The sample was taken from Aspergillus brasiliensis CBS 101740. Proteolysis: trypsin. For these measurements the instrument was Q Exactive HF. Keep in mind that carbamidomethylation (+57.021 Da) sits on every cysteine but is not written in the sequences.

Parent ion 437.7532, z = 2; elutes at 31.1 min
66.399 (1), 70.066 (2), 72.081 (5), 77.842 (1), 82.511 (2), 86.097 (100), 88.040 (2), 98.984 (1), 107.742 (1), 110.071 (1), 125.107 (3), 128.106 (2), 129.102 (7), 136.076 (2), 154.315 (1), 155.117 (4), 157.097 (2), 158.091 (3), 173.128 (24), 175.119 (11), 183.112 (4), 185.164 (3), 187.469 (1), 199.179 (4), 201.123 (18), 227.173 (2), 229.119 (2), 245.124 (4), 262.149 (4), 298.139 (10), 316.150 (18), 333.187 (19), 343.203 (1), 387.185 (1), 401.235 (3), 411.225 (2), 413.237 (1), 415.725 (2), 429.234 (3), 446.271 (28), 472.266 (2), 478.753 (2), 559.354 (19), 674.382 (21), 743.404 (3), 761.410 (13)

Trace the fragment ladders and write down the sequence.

The precursor at m/z 437.7532 with charge 2+ has a neutral mass of 873.492 Da.

For the y series, read from the C-terminus and start from water plus a proton (19.018):
y1 175.119: +156.101 = R
y2 262.149: +87.030 = S
y3 333.187: +71.038 = A
y4 446.271: +113.084 = L/I
y5 559.354: +113.083 = L/I
y6 674.382: +115.028 = D
y7 761.410: +87.028 = S
What is left from the last y ion to MH+: 113.09 = L/I

Start at 1.007 (a proton) and follow the b series from the N-terminus:
b2 201.123: +200.116 = possibly L/I + S, or T + V (order not shown)
b3 316.150: +115.027 = D
b4 429.234: +113.084 = L/I

The spectrum matches LSDLIASR, whose calculated mass is 873.492 Da. The masses do not tell L from I, so that choice is not read from the ladders.

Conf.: confident, 99%
Annotated peaks:
86.097 imm L/I
88.040 imm D
158.091 y1-NH3
173.128 a2
175.119 y1
183.112 b2-H2O
199.179 internal LI-CO
201.123 b2
227.173 internal LI
229.119 internal DL
245.124 y2-NH3
262.149 y2
298.139 b3-H2O
316.150 b3
333.187 y3
411.225 b4-H2O
413.237 internal DLIA
429.234 b4
446.271 y4
559.354 y5
674.382 y6
743.404 y7-H2O
761.410 y7